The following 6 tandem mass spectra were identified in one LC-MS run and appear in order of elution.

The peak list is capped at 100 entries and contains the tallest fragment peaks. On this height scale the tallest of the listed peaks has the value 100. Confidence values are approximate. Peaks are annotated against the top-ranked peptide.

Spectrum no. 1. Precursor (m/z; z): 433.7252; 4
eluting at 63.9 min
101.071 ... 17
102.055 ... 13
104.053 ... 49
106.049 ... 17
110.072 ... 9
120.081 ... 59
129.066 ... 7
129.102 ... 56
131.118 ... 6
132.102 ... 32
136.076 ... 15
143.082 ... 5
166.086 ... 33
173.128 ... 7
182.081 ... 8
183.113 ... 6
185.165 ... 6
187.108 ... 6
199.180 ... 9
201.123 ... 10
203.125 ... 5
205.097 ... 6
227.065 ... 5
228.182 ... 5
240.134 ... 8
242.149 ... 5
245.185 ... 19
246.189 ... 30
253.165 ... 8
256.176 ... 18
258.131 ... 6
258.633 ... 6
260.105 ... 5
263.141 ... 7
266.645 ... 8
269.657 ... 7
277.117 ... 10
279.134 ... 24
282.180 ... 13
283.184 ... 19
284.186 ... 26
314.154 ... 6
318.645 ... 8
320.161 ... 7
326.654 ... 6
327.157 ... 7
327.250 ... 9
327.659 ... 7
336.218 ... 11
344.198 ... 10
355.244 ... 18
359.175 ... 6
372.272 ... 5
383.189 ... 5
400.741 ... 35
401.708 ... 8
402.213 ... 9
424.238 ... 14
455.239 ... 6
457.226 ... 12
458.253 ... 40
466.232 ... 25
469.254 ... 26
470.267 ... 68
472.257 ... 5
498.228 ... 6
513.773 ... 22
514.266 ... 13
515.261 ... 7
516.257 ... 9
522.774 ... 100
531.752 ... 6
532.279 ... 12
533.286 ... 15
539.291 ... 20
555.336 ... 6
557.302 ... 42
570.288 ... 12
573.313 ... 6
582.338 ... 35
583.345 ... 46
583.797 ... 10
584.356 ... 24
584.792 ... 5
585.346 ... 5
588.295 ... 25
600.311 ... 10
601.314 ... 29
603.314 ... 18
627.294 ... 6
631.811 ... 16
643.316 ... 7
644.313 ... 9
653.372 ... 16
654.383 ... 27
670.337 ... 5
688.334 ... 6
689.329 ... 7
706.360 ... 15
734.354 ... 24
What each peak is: y1 132.102; y5²⁺ 336.218; y6²⁺ 400.741; y7²⁺ 458.253; y8²⁺ 522.774; y9²⁺ 588.295; y10²⁺ 631.811; y11²⁺ 689.329; b2 256.176; b3 355.244; b4 470.267; b5 557.302; y4-NH3 555.336; y8-H2O²⁺ 513.773; y8-NH3²⁺ 514.266; b2-NH3²⁺ 120.081; b5-H2O 539.291; b6-H2O 670.337; a2 228.182; a3 327.250; immonium Q 101.071; immonium E 102.055; immonium M 104.053
Interpretation: RVVDSMEDEVQRRL
How sure: 99%
Precursor error: -1.0 ppm | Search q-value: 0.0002 | Precursor neutral mass: 1730.872 Da

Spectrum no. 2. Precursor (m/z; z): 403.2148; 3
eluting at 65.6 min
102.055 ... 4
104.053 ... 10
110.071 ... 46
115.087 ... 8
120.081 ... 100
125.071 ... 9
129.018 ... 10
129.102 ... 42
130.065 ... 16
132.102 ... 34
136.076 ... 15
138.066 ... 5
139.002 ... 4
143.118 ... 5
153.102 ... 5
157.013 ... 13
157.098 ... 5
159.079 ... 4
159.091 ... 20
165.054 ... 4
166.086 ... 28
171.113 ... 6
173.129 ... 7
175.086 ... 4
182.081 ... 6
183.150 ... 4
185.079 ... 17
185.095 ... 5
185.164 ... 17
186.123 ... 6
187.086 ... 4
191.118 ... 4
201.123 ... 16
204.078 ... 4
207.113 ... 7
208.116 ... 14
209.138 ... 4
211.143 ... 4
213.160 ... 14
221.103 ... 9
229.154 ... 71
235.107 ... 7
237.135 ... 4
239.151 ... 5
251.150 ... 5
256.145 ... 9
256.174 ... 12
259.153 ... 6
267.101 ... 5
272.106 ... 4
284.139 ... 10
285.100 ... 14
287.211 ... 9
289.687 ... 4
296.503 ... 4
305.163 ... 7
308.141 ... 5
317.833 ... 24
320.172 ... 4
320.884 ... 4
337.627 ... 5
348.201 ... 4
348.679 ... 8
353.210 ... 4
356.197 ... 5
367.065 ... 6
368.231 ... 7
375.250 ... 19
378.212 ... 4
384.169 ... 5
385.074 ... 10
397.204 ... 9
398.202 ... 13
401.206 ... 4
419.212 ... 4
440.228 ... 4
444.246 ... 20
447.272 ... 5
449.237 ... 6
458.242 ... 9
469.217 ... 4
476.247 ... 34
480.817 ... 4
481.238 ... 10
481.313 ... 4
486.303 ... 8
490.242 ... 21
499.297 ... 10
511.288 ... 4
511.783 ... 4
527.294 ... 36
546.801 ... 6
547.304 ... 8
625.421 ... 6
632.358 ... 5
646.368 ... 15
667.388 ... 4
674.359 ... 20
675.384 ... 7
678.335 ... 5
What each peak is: y1 132.102; y2 229.154; b2 285.100; b3 384.169; b5²⁺ 305.163; b6²⁺ 348.679; b7²⁺ 397.204; b8²⁺ 490.242; y2-H2O 211.143; b2-CH4SO 221.103; b3-CH4SO 320.172; b6-H2O 678.335; b8-H2O²⁺ 481.238; immonium M 104.053; immonium H 110.071; immonium W 159.091
Interpretation: HM(ox)VKPSPWPL
How sure: 99%
Precursor error: +0.5 ppm | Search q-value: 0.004 | Precursor neutral mass: 1206.623 Da

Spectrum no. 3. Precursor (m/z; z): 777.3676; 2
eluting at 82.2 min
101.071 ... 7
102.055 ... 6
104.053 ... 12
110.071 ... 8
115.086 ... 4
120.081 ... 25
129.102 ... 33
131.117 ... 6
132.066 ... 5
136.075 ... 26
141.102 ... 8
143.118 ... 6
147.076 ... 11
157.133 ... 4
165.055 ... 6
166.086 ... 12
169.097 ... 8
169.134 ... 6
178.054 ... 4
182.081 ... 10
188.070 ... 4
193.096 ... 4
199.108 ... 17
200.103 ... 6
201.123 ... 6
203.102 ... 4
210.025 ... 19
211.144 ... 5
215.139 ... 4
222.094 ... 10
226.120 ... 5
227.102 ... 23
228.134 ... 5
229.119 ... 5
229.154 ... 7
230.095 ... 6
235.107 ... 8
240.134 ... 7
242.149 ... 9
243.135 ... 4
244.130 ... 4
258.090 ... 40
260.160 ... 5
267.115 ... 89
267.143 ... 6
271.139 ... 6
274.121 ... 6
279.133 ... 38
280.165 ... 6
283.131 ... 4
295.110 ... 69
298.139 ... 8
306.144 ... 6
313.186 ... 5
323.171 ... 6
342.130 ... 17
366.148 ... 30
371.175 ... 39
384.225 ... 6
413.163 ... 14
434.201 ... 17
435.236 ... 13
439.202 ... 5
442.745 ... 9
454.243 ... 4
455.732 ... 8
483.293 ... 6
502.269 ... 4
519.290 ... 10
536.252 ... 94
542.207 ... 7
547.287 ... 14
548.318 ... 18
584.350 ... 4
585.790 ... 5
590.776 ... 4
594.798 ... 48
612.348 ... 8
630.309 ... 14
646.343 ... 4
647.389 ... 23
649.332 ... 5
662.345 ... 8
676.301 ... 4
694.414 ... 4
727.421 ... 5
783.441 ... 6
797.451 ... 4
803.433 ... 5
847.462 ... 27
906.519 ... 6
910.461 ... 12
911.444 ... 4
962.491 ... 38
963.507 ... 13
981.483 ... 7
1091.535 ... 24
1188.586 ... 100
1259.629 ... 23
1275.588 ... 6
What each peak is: y1 182.081; y2 279.133; y3 435.236; y4 548.318; y5 647.389; y7 847.462; y8 962.491; y9 1091.535; y10 1188.586; y10²⁺ 594.798; y11 1259.629; b2 295.110; b3 366.148; y10-H2O²⁺ 585.790; a2 267.115; int AP-CO 141.102; int AP 169.097; int PE-CO 199.108; int EV-CO 201.123; int PE 227.102; int EV 229.119; int YA 235.107; int APE 298.139; int PED 342.130; int APED 413.163; int PEDAE 542.207; immonium E 102.055; immonium M 104.053; immonium Y 136.075
Interpretation: MYAPEDAEVLRPY
How sure: 99%
Precursor error: -1.6 ppm | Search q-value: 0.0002 | Precursor neutral mass: 1552.721 Da

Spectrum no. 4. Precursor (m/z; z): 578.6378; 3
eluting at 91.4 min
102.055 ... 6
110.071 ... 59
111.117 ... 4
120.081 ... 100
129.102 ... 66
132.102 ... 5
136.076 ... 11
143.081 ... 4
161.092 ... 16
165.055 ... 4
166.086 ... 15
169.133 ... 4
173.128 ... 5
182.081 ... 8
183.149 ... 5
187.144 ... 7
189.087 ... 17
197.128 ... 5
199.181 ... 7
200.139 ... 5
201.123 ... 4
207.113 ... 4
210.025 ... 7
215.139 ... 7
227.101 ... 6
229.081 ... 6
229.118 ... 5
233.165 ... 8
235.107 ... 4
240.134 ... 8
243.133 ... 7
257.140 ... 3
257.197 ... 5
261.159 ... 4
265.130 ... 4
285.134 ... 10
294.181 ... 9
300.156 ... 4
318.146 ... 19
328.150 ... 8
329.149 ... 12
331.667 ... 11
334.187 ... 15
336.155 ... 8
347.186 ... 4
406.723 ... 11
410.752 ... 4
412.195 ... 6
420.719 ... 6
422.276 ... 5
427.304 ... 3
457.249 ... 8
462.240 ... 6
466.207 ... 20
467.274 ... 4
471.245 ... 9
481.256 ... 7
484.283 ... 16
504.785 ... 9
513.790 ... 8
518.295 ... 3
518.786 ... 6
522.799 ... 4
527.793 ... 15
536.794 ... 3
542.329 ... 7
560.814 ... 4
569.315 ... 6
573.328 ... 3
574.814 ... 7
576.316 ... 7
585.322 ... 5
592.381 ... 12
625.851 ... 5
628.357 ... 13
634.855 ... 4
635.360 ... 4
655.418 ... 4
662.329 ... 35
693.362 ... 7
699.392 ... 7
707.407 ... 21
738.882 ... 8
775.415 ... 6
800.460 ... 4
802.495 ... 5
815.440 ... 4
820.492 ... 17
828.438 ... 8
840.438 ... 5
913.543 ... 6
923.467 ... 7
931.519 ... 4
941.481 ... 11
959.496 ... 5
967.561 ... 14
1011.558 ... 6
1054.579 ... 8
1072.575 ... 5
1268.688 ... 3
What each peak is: y1 182.081; y2 329.149; y3 466.207; y5 662.329; y5²⁺ 331.667; y6 775.415; y12²⁺ 738.882; b8 959.496; b9 1072.575; b9²⁺ 536.794; b10²⁺ 585.322; b11 1268.688; b11²⁺ 634.855; b2-H2O 240.134; b4-H2O 467.274; b6-H2O 693.362; b6-H2O²⁺ 347.186; b7-H2O 840.438; b7-H2O²⁺ 420.719; b8-H2O 941.481; b8-H2O²⁺ 471.245; b10-H2O²⁺ 576.316; b11-H2O²⁺ 625.851; a1 102.055; int PV-CO 169.133; int TL-CO 187.144; int PV 197.128; int KA 200.139; int TL 215.139; int PE 227.101; int HF-CO 257.140; int HF 285.134; int PVH 334.187; int PVHF 481.256; immonium H 110.071; immonium F 120.081; immonium Y 136.076; b11²⁺ M+1 635.360
Interpretation: EKARPEFTLPVHFY
How sure: 99%
Precursor error: -1.2 ppm | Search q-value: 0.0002 | Precursor neutral mass: 1732.892 Da

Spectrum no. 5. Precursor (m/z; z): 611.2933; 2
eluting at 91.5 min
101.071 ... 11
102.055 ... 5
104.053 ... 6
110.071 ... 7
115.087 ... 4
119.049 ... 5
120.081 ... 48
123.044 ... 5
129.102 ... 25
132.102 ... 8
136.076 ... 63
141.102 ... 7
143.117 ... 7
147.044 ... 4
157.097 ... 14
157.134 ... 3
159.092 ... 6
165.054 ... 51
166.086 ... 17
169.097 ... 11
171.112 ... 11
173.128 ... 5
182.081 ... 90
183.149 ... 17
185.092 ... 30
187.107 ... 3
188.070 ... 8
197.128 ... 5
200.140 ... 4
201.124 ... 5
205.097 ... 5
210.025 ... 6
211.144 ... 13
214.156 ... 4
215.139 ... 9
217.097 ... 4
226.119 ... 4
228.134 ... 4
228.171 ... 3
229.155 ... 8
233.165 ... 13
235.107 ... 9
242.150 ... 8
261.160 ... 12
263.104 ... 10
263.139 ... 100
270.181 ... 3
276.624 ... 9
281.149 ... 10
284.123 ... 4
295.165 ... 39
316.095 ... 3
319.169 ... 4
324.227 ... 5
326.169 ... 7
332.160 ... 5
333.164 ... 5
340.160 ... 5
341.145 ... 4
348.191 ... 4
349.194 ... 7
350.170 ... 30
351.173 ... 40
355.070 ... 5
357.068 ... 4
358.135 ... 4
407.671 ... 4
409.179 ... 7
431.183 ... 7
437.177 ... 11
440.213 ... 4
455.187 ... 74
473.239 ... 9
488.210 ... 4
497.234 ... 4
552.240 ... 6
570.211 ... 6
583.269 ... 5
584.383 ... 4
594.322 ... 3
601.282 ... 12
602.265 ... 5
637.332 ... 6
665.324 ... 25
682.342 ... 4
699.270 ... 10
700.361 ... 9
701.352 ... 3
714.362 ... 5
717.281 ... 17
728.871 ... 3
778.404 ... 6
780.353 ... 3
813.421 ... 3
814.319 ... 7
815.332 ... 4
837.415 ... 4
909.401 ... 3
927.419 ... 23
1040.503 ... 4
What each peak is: y1 182.081; y2 295.165; b2 263.104; b5 488.210; b8 717.281; b10 927.419; b11 1040.503; b8-H2O 699.270; b10-H2O 909.401; a2 235.107; a3 332.160; int PAG 226.119; int DPA 284.123; int PIL 324.227; int DPI 326.169; int PAGGG 340.160; int DPAG 341.145; int PAGGGD 455.187; immonium F 120.081; immonium Y 136.076
Interpretation: FDPAGGGDPILY
How sure: 99%
Precursor error: +0.6 ppm | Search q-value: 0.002 | Precursor neutral mass: 1220.572 Da

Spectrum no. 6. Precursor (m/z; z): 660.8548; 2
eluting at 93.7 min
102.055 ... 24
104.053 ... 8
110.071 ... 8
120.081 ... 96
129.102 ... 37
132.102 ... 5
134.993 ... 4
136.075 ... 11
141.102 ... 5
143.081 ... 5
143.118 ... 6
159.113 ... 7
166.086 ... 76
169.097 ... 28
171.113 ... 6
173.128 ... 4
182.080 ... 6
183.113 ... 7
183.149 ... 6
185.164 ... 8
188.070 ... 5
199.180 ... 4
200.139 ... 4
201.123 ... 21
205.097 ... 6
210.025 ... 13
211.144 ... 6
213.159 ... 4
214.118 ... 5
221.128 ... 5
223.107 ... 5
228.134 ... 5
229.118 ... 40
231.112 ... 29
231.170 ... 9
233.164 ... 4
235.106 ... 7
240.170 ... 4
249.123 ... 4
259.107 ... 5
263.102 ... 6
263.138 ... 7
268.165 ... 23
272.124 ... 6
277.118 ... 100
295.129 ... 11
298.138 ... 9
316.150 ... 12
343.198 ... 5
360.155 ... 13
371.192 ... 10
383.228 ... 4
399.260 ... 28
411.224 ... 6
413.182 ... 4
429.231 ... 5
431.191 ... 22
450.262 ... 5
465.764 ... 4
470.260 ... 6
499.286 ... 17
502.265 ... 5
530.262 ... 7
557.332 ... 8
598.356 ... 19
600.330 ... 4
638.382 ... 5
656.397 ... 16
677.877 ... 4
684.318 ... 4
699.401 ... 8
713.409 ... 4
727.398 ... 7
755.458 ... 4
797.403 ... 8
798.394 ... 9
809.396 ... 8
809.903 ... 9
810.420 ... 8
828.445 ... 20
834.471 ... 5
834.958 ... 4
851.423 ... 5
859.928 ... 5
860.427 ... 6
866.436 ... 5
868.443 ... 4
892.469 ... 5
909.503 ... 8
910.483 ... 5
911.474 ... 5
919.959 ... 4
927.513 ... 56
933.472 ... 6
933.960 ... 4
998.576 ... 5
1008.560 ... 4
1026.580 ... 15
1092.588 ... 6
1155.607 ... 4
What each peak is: y1 166.086; y2 295.129; y8 892.469; y10 1092.588; b2 229.118; b3 316.150; b4 429.231; b5 557.332; b6 656.397; b7 713.409; b8 828.445; b9 927.513; b10 1026.580; y2-H2O 277.118; b3-H2O 298.138; b4-H2O 411.224; b6-H2O 638.382; b9-H2O 909.503; b9-NH3 910.483; b10-H2O 1008.560; a2 201.123; int VGD 272.124; int VGDV 371.192; immonium E 102.055; immonium F 120.081
Interpretation: LDSLKVGDVVEF
How sure: 99%
Precursor error: -1.7 ppm | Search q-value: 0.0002 | Precursor neutral mass: 1319.695 Da

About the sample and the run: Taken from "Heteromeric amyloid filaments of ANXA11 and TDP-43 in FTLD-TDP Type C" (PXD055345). The sample derives from Homo sapiens. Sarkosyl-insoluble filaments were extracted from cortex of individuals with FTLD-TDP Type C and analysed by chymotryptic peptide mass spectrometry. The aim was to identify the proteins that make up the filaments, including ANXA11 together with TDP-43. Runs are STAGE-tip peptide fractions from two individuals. Conditions of this sample: material: prefrontal cortex, sarkosyl-insoluble filament extract; clinical group: FTLD-TDP type C; extract: sarkosyl-insoluble, chymotrypsin digest; fraction: 2. Protease: chymotrypsin. Note that the data were acquired on Q Exactive Plus with HCD fragmentation.